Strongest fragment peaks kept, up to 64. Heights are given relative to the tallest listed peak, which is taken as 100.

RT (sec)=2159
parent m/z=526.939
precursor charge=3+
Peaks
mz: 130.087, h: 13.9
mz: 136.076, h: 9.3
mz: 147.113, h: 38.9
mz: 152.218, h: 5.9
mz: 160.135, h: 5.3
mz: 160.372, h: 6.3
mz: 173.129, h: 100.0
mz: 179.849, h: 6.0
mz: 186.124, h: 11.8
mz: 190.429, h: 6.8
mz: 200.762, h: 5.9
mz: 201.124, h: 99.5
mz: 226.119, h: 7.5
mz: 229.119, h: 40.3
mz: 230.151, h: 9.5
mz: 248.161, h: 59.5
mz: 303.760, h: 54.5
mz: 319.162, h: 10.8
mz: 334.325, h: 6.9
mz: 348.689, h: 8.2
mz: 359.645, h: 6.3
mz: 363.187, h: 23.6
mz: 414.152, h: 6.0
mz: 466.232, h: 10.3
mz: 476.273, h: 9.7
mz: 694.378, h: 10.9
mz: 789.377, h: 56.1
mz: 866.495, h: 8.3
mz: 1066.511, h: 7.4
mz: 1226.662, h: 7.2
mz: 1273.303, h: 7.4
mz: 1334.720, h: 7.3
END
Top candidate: VEVGKDQEFAIDTK - 99%
Explained intensity: 49% | Bond coverage: 7 of 13 | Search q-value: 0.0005 | Protein: Filamin B (FLNB, A0A5F5PVA4) | Protein positions: 956-969 | Protein's organism: Equus caballus | Neutral mass: 1577.795 Da | Order not fixed by the main ion series: V1-E2, V3-K5, D6-E8, F9-A10
Peak annotations: y1-NH3 at 130.087, y1 at 147.113, internal GK at 186.124, a2 at 201.124, b2 at 229.119, y2-H2O at 230.151, y2 at 248.161, y3 at 363.187, y4 at 476.273, y6 at 694.378, y9 at 1066.511

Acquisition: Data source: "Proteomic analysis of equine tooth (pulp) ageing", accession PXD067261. This one is from Equus caballus. Recorded for this sample: material: dental pulp of cheek tooth; extract: guanidine hydrochloride extract. enzyme=trypsin. Instrument for these spectra: Q Exactive HF.